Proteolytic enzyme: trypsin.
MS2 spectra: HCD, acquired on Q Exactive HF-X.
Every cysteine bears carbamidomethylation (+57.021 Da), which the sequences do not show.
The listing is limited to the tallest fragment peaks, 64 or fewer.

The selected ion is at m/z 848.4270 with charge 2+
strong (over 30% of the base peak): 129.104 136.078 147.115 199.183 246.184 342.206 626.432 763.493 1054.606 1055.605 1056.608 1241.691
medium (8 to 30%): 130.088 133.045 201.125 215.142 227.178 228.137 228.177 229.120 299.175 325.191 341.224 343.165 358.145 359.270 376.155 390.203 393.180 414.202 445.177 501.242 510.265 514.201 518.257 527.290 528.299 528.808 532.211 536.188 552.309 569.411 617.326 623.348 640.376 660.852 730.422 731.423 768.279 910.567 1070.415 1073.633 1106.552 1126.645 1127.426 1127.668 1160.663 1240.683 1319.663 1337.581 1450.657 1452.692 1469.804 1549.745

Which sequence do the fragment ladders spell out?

With m/z 848.4270 and charge 2+, the precursor has a neutral mass of 1694.839 Da.

Take water plus a proton (19.018) as the start and read the y series from the C-terminus:
y1 147.115: +128.097 = K
y2 246.184: +99.069 = V
y3 359.270: +113.086 = L/I
y5 569.411: +210.141 = tentatively L/I + P, order unknown
y6 626.432: +57.021 = G
y7 763.493: +137.061 = H
y8 910.567: +147.074 = F
y9 1073.633: +163.066 = Y
y10 1160.663: +87.030 = S
From the last y ion up to MH+: 535.18 = a gap (residues unknown)

Start at 1.007 (a proton) and follow the b series from the N-terminus:
b ion 376.155: +375.148 = a gap (residues unknown)
b ion 536.188: +160.033 = C(+57.02)
b ion 1070.415: +534.227 = a gap (residues unknown)
b ion 1337.581: +267.166 = a gap (residues unknown)
b ion 1450.657: +113.076 = L/I
b ion 1549.745: +99.088 = V
Mass difference, last b ion to MH+ minus H2O: 128.09 = K

The steps fix [375.148 Da]CSYFHG[210.141 Da]LVK, where a mass stands for residues that they leave open. Mass does not tell L from I, so L stands for either.

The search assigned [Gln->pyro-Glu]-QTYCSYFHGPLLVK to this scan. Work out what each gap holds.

[Gln->pyro-Glu]-QTY weighs 375.143, for the gap of 375.148.
PL weighs 210.137, for the gap of 210.141.
Whole peptide: calculated 1694.813 Da, measured 1694.839.

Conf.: almost certain, 99%
Annotated peaks: 129.104: y1-H2O+; 130.088: y1-NH3+; 133.045: immonium C(cam); 136.078: immonium Y; 147.115: y1+; 246.184: y2+; 358.145: b3-H2O+; 359.270: y3+; 376.155: b3+; 528.808: y9-NH3++; 536.188: b4+; 569.411: y5+; 626.432: y6+; 660.852: y11++; 763.493: y7+; 768.279: b6-H2O+; 910.567: y8+; 1056.608: y9-NH3+; 1070.415: b8+; 1073.633: y9+; 1160.663: y10+; 1337.581: b11+; 1450.657: b12+; 1549.745: b13+
Likely interfering peptide: LLDLNAPNIIVQNEK (2+), giving 227.178: b2+; 342.206: b3+; 390.203: y3+; 640.376: b6+; 730.422: y6+; 1054.606: y9+